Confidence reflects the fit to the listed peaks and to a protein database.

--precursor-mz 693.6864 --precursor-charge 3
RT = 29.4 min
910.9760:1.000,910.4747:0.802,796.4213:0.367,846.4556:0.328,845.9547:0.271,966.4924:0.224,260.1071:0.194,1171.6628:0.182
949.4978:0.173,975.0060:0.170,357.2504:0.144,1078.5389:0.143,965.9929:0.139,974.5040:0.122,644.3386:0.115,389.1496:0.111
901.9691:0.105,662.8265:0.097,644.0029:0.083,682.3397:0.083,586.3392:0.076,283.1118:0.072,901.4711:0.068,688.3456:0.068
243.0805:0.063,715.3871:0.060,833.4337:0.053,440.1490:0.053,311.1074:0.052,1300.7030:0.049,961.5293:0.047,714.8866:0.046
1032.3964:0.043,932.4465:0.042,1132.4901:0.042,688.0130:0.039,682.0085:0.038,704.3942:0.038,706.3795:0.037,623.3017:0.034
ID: MQEVYQEPIKESLVTER
Assignment confidence: 0.99
Molecular formula: C90H147N23O31S | Calculated monoisotopic mass: 2078.0354 Da | Error: +0.9 ppm | Matched intensity: 79% | Bond coverage: 10 of 16 | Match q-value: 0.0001 | Protein's organism: Ferrimicrobium acidiphilum | Order not shown by the fragments: P8-I9, S12-R17
What each peak is: 910.9760: y15²⁺ iso1 | 910.4747: y15²⁺ | 796.4213: y13²⁺ | 846.4556: y14²⁺ iso1 | 845.9547: y14²⁺ | 966.4924: y16-NH3²⁺ iso1 | 260.1071: b2 | 1171.6628: y10 | 975.0060: y16²⁺ iso1 | 965.9929: y16-NH3²⁺ | 974.5040: y16²⁺ | 389.1496: b3 | 901.9691: y15-NH3²⁺ | 586.3392: y10²⁺ | 901.4711: y15-H2O²⁺ | 688.3456: parent-NH3³⁺ iso1 | 243.0805: b2-NH3 | 715.3871: y12²⁺ iso1 | 833.4337: y7 | 1300.7030: y11 | 961.5293: y8 | 714.8866: y12²⁺ | 688.0130: parent-NH3³⁺ | 704.3942: y6 | 706.3795: y12-NH3²⁺

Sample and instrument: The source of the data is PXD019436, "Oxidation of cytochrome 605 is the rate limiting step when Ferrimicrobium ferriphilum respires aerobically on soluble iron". organism=Ferrimicrobium acidiphilum DSM 19497. Sample details: strain: DSM 19497; material: cells. Proteolysis: trypsin. Run on Orbitrap Fusion, fragmented with HCD.